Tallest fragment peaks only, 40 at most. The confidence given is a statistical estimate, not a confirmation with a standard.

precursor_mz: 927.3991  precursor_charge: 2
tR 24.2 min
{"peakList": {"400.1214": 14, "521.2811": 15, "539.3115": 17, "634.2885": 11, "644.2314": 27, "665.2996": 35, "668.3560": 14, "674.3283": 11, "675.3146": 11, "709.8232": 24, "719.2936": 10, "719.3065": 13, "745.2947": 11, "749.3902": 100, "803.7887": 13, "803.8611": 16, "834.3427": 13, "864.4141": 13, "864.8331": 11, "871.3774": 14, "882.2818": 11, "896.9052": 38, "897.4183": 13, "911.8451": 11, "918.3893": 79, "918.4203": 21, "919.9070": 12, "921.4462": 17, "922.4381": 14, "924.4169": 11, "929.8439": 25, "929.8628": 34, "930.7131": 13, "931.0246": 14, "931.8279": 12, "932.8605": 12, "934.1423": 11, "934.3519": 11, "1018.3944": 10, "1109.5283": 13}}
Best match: SC[Carbamidomethyl]TSAHTSTGDGTAMITR [favoured]
Observed mass: 1852.784 Da
Fragment annotation: 674.33 y13++, 745.29 b7+, 749.39 y7+, 864.41 y8+, 918.39 parent-H2O++, 921.45 y9+, 1109.53 y11+

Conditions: Sample details: organism: Macaca fascicularis; material: sperm. Peptides were produced with trypsin as the protease. Mass spectrometer used: timsTOF Pro.